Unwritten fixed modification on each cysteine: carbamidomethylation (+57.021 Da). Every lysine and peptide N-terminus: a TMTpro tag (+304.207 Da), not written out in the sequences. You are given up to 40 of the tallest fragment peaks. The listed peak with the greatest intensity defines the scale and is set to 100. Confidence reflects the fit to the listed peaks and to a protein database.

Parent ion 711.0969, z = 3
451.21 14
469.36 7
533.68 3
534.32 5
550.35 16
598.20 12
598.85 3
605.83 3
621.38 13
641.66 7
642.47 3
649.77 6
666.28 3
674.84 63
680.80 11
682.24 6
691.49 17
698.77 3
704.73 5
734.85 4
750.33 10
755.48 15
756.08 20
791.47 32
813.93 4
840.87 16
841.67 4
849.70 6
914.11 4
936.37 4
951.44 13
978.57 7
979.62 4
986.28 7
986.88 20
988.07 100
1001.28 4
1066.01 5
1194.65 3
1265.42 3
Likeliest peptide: SLKEESVEAVK - 0.99
PTMs: only the fixed ones; Calculated monoisotopic mass: 2130.2718 Da; From protein: Nestin (NES, P48681); Protein positions: 809-819; Protein's organism: Homo sapiens; Stretches of unproven order: S1-L2
Assigned peaks: 451.21 y1; 550.35 y2; 598.20 b5 2+ or y8 2+; 621.38 y3; 691.49 b7 2+; 750.33 y4; 756.08 b8 2+; 791.47 b9 2+; 813.93 y9 2+; 840.87 b10 2+; 849.70 y5; 936.37 y6; 1194.65 y8

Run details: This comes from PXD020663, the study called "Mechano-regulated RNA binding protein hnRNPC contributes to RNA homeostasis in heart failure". The sample was obtained from Homo sapiens. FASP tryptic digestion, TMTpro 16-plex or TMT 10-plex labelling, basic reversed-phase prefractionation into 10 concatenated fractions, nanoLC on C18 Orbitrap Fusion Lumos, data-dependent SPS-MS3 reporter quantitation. The protease here was trypsin. Fragment spectra were generated by CID and measured on Orbitrap Fusion Lumos. Fragment masses are of low resolution, good to about 0.5 m/z.